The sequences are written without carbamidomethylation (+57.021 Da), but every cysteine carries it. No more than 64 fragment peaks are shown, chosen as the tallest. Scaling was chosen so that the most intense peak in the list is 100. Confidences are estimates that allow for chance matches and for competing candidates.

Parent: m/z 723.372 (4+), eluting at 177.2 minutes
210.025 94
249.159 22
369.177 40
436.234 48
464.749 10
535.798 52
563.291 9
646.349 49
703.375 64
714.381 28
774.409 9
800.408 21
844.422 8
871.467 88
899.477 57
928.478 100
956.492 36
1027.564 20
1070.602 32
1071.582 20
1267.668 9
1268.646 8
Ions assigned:
  369.177 int GPVD
  436.234 y(9)++
  464.749 y(10)++
  646.349 y(6)+
  703.375 y(7)+
  774.409 y(8)+
  800.408 b(6)+
  871.467 y(9)+
  899.477 b(7)+
  928.478 y(10)+
  956.492 b(8)+
  1027.564 y(11)+
  1267.668 b(11)+
Hits:
#1 GRFIYYVGPVDPVGDEVVGPAGPTTATR | high
PTMs: none | Calculated mass: 2889.4661 Da | Bonds covered: 10 of 27 | Protein: Fumarate hydratase class I (PP_0897, Q88PF3) | Position in protein: 369-396 | Species: Pseudomonas putida | Neutral mass: 2889.459 Da

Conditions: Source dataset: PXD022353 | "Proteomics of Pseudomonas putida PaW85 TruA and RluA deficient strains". The sample originates from Pseudomonas putida KT2440. The sample: strain: PaW85 (KT2440 isogenic); material: whole cells; genotype: truA deletion; medium: M9 glucose + casamino acids; time: mid-log phase. Proteolysis: trypsin. Instrument | LTQ Orbitrap XL.